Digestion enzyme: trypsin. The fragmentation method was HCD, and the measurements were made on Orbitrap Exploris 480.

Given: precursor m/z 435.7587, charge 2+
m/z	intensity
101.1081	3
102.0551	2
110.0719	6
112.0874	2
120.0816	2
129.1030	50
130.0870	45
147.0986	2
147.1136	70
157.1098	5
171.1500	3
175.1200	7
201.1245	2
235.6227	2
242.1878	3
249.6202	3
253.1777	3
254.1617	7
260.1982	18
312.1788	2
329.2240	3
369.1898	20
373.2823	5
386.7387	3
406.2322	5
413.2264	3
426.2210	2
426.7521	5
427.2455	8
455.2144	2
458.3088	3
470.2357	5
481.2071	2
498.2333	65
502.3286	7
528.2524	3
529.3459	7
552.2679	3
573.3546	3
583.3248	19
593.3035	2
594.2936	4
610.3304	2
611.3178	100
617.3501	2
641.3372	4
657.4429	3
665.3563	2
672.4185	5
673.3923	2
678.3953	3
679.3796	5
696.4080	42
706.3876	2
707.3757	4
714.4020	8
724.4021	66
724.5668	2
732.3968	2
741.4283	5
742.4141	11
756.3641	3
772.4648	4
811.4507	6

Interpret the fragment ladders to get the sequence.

The precursor m/z of 435.7587 at charge 2+ translates to a neutral mass of 869.503 Da.

y ladder from the C-terminus, baseline water + proton = 19.018:
y1 147.1136: +128.0958 = K
y2 260.1982: +113.0846 = L/I
y3 373.2823: +113.0841 = L/I
y4 502.3286: +129.0463 = E
y5 617.3501: +115.0215 = D
y6 714.4020: +97.0519 = P
Subtract the last y ion from the whole peptide (MH+): 156.11 = R

From the N-terminus, the b series, with one proton (1.007) as its origin:
b2 254.1617: +253.1544 = a gap that may be P + R (this step gives no order)
b3 369.1898: +115.0281 = D
b4 498.2333: +129.0435 = E
b5 611.3178: +113.0845 = L/I
b6 724.4021: +113.0843 = L/I
Remaining mass between the last b ion and MH+ - H2O: 128.10 = K

It matches RPDELLK, which is 869.497 Da by calculation. Note that the steps do not separate L from I.

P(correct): 99%
Peak identities:
101.1081	immonium K
102.0551	immonium E
112.0874	immonium R-NH3
129.1030	y1-H2O
130.0870	y1-NH3
147.1136	y1
242.1878	y2-H2O
249.6202	b4++
254.1617	b2
260.1982	y2
369.1898	b3
373.2823	y3
426.7521	precursor-H2O++
427.2455	precursor-NH3++
455.2144	internal-PDEL
470.2357	a4
481.2071	b4-NH3
498.2333	b4
502.3286	y4
583.3248	a5
593.3035	b5-H2O
594.2936	b5-NH3
611.3178	b5
617.3501	y5
696.4080	a6
706.3876	b6-H2O
707.3757	b6-NH3
714.4020	y6
724.4021	b6